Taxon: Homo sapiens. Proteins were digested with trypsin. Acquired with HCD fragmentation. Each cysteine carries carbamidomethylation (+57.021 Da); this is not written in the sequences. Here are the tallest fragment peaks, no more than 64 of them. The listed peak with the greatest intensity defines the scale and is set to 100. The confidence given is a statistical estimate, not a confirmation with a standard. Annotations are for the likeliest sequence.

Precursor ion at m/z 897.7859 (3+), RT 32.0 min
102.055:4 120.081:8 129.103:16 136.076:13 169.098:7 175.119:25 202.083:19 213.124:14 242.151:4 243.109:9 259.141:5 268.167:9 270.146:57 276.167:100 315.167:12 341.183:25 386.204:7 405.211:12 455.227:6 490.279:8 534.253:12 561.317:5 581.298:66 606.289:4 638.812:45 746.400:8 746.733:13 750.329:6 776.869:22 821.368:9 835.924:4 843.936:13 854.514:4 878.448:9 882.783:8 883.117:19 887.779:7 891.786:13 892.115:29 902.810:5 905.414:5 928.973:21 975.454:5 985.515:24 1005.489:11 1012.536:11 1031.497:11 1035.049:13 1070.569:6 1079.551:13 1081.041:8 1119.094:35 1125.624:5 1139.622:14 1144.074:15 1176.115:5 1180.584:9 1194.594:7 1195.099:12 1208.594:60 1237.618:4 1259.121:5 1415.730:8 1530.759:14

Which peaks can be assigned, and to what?
175.119 (y1), 276.167 (y2), 405.211 (y3), 534.253 (y4), 750.329 (y6), 821.368 (y7), 1005.489 (y9), 581.298 (y10²⁺), 638.812 (y11²⁺), 776.869 (y13²⁺), 905.414 (y15²⁺), 202.083 (b2), 315.167 (b3), 386.204 (b4), 1139.622 (b10), 1415.730 (b12), 1530.759 (b13), 843.936 (b14²⁺), 1079.551 (b19²⁺), 1144.074 (b20²⁺), 1208.594 (b21²⁺), 1259.121 (b22²⁺), 259.141 (y2-NH3), 1031.497 (y17-NH3²⁺), 1081.041 (y18-NH3²⁺), 1180.584 (y20-NH3²⁺), 891.786 (prec-H2O³⁺), 892.115 (prec-NH3³⁺), 102.055 (imm E), 120.081 (imm F)

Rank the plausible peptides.
SNLAQVIRQEFEDRLAASEEETR
Posterior probability: 99%

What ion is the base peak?
m/z 276.167 represents y2, namely the last 2 residues (TR), charge 1+.